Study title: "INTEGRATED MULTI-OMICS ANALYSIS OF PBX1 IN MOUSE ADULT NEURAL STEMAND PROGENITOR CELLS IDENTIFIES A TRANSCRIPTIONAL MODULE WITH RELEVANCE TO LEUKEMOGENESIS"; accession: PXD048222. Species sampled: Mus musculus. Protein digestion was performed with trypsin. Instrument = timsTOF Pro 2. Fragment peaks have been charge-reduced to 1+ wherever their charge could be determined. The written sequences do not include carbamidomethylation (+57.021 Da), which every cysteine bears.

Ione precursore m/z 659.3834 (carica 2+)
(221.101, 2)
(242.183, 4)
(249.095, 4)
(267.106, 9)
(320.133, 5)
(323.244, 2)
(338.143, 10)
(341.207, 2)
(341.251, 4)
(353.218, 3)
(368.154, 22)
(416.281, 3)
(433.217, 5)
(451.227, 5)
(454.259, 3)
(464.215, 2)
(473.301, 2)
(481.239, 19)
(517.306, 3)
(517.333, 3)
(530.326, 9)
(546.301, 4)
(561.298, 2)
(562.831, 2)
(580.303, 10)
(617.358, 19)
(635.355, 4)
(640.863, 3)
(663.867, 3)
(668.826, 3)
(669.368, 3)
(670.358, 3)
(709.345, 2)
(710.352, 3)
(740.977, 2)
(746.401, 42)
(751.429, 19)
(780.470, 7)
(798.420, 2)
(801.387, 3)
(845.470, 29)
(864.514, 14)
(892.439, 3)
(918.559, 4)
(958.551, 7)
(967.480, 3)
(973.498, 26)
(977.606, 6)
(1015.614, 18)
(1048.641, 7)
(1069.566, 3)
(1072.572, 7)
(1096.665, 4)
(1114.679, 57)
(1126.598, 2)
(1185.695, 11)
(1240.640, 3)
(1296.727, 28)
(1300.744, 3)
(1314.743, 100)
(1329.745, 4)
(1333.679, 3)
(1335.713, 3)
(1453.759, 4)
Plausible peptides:
1. KIVASSAMGLVNK (strong)
Monoisotopic mass: 1316.7486 Da
Error: +2.8 ppm
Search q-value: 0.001
Protein's organism: Mus musculus
Neutral mass: 1316.752 Da
Peak labels:
242.183: b2
323.244: b3-H2O
341.251: b3
473.301: y4
530.326: y5
845.470: b9
958.551: b10